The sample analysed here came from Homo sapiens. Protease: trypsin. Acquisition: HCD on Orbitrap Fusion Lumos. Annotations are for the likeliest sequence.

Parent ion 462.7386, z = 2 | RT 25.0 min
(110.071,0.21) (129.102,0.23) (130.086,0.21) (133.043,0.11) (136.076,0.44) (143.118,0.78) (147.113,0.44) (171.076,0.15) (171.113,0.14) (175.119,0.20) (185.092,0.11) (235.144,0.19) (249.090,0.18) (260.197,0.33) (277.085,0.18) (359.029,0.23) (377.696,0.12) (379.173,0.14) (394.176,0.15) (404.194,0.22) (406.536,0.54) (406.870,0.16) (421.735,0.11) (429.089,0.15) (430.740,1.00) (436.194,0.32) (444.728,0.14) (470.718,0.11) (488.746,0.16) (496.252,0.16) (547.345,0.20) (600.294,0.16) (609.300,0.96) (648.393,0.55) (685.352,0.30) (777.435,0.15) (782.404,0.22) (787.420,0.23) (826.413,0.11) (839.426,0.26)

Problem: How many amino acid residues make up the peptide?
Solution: The peptide has 8 residues.

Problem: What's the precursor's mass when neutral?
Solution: 923.463 Da, which is the difference m/z − 1.00728 multiplied by 2.

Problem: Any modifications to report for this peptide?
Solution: Yes: oxidation on M1.

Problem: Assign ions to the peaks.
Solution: y1 +K 147.113 | y2 +L 260.197 | y5 +STV 547.345 | y6 +T 648.393 | y7 +E 777.435 | b2 +M(ox)E 277.085 | y1-H2O 129.102 | y1-NH3 130.086 | a2 249.090 | p-CH4SO^2 430.740

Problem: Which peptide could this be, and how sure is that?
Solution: {"M(ox)ETSTVLK": "very high, 99%"}

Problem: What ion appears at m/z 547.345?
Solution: The peak at m/z 547.345 belongs to y5, i.e. the last 5 residues (STVLK), charge 1+.